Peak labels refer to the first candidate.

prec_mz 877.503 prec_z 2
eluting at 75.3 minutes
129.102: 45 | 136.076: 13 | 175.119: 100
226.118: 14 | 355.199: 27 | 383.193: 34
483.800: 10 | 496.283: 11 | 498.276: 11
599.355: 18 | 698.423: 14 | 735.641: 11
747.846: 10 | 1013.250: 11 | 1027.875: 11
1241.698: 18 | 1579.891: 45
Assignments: 175.119 [y1] | 599.355 [y5] | 698.423 [y6] | 383.193 [b4] | 496.283 [b5] | 1579.891 [b14] | 1241.698 [y10-NH3] | 355.199 [a4] | 136.076 [Y immonium]
Peptide candidates: {"[-17.0265]-QASILQYLRVPLVDR": 0.90}
Modified residues: cyclisation to pyroglutamate on the N-terminus | Formula: C80H132N22O22 | Calculated mass: 1752.9887 Da | Intensity explained: 69% | Protein: Coagulation factor IX (F9, P16296) | Protein positions: 366-380 | Neutral mass: 1752.991 Da | Order taken from the database: Q1-I4, Q6-R9, P11-D14

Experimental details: Organism of origin: Rattus rattus. Protein cleavage by trypsin. Data were collected on Q Exactive HF.